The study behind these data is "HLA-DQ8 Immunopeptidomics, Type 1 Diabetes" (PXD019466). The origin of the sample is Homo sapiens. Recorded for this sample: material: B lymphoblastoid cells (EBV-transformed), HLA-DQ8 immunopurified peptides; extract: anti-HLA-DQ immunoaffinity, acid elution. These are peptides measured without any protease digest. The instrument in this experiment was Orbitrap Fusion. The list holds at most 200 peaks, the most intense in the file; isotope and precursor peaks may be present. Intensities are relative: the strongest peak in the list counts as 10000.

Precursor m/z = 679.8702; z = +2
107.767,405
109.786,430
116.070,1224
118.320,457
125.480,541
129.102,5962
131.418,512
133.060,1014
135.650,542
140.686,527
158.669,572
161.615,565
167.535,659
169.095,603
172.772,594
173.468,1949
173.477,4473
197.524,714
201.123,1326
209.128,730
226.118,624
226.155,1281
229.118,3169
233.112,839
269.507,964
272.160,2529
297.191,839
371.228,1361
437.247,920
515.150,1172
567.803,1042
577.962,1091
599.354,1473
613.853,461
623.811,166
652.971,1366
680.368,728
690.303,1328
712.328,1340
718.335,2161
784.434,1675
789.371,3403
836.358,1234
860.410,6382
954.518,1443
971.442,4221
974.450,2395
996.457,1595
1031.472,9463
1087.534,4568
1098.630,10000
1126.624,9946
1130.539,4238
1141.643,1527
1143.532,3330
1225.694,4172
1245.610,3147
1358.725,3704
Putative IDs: {"KPAPDFKATAVVD": "90%"}
Formula: C62H99N15O19
Error: +1.2 ppm
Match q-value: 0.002
Source protein: Peroxiredoxin-2 (PRDX2, P32119)
Residues: 10-22
Peak labels: 233.112 y2, 226.155 b2, 297.191 b3, 784.434 b7, 1126.624 b11, 1225.694 b12, 209.128 b2-NH3, 1098.630 a11, 1358.725 prec